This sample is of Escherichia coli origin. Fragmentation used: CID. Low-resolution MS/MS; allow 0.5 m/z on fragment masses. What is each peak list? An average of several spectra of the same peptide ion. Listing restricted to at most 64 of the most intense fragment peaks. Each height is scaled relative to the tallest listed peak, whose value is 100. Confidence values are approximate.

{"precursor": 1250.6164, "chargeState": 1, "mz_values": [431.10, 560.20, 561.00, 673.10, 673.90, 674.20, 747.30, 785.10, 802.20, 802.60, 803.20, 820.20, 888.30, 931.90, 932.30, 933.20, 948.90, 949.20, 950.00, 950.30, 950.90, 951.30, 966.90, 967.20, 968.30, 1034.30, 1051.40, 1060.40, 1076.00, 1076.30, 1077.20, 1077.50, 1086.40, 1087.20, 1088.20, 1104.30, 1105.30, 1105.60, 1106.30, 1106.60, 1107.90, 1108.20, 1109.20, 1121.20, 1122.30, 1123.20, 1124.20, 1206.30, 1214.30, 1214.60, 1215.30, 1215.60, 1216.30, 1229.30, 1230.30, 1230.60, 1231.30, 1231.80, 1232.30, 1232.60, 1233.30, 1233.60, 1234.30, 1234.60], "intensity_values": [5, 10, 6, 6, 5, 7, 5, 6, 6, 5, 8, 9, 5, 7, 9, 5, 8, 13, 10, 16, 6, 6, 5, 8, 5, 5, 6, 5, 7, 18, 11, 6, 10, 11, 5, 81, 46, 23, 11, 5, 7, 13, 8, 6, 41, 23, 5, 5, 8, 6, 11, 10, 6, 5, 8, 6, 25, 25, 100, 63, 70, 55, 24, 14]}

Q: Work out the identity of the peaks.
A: 1108.20 y9 | 820.20 b8 | 967.20 b9 | 1104.30 b10 | 949.20 b9-H2O | 1086.40 b10-H2O | 1076.30 a10 | 560.20 y4 or b6-H2O | 1232.30 parent-H2O | 968.30 b9 iso1 | 1105.30 b10 iso1 | 1109.20 y9 iso1

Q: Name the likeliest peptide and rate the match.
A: AAGYTNIEFHK
Certainty: 99%
Close rivals: -

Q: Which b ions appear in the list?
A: b8, b9 and b10.

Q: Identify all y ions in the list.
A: y9.

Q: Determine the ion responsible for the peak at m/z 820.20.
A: m/z 820.20: b8, the first 8 residues (AAGYTNIE), charge 1+.